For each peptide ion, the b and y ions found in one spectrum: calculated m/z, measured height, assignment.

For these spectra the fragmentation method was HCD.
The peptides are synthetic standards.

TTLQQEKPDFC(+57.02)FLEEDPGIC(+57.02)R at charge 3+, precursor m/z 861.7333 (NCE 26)
175.119 2 y1
203.103 10 b2
301.658 11 y5²⁺
316.187 2 b3
335.150 9 y2
444.245 6 b4
448.234 2 y3
505.255 4 y4
544.756 2 y9²⁺
572.304 5 b5
594.798 1 b10²⁺
602.308 100 y5
618.290 2 y10²⁺
674.814 8 b11²⁺
701.346 8 b6
717.335 18 y6
748.348 6 b12²⁺
804.890 3 b13²⁺
829.441 5 b7
846.377 27 y7
869.411 3 b14²⁺
877.879 3 y14²⁺
941.927 4 y15²⁺
975.420 43 y8
991.446 2 b16²⁺
1006.448 4 y16²⁺
1041.521 2 b9
1070.477 6 y17²⁺
1088.504 20 y9
1134.507 4 y18²⁺
1188.589 6 b10
1191.049 5 y19²⁺
1235.573 8 y10
1348.620 5 b11
1395.603 1 y11
1495.689 4 b12
1608.773 1 b13
1754.751 1 y14

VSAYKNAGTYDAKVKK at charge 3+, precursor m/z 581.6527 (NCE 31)
147.113 51 y1
187.108 36 b2
258.145 9 b3
275.208 23 y2
287.208 21 y5²⁺
344.721 8 y6²⁺
374.276 14 y3
421.208 6 b4
426.253 23 y7²⁺
476.777 5 y8²⁺
502.371 6 y4
540.806 5 y10²⁺
549.303 10 b5
573.408 22 y5
597.828 16 y11²⁺
661.875 30 y12²⁺
685.341 11 b13²⁺
688.435 30 y6
743.407 42 y13²⁺
778.925 61 y14²⁺
791.405 13 b8
798.923 14 b15²⁺
822.441 100 y15²⁺
851.499 23 y7
892.452 12 b9
952.546 9 y8
1009.568 16 y9
1080.605 14 y10
1170.543 6 b11
1194.648 16 y11

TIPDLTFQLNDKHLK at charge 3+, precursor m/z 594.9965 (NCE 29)
147.113 14 y1
215.139 17 b2
260.197 5 y2
397.256 5 y3
427.219 2 b4
525.351 5 y4
571.819 2 y9²⁺
622.343 7 y10²⁺
678.885 17 y11²⁺
736.399 12 y12²⁺
762.396 5 b13²⁺
784.925 100 y13²⁺
867.505 5 y7
995.563 5 y8
1142.632 2 y9